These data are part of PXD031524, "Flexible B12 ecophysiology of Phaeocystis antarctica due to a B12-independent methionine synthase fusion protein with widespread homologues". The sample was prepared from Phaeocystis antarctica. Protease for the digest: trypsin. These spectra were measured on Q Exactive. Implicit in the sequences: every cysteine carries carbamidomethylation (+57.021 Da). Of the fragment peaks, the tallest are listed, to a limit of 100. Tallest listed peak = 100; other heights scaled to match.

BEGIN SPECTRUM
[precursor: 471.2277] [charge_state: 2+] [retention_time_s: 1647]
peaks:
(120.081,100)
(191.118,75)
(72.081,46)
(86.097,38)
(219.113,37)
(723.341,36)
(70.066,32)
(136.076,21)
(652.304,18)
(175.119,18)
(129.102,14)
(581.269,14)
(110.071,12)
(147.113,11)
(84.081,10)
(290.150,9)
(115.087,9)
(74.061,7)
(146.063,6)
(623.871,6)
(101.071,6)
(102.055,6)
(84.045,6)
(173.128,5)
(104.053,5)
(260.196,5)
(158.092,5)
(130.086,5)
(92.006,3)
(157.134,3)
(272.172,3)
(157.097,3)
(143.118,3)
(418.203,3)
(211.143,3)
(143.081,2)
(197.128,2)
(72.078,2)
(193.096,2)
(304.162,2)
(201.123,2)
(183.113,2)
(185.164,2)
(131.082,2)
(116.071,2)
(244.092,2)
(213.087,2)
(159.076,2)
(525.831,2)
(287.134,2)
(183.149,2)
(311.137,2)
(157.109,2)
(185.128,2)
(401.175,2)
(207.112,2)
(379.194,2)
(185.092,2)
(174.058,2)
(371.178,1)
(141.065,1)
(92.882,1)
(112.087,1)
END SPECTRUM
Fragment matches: 84.045 (immonium E-H2O), 102.055 (immonium E), 112.087 (immonium R-NH3), 115.087 (AA-CO internal), 120.081 (immonium F), 136.076 (immonium Y), 143.081 (AA internal), 157.109 (y1-H2O), 158.092 (y1-NH3), 175.119 (y1), 191.118 (a2), 219.113 (b2), 244.092 (NE internal), 287.134 (y2-NH3), 290.150 (b3), 304.162 (y2), 401.175 (y3-NH3), 418.203 (y3), 581.269 (y4), 652.304 (y5), 723.341 (y6)
Best match: AFAAYNER - confident, 99%
Monoisotopic mass: 940.4403 Da; Explained intensity: 58%; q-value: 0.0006; Taxon: Phaeocystis antarctica; Residues the ladder does not order: A1-F2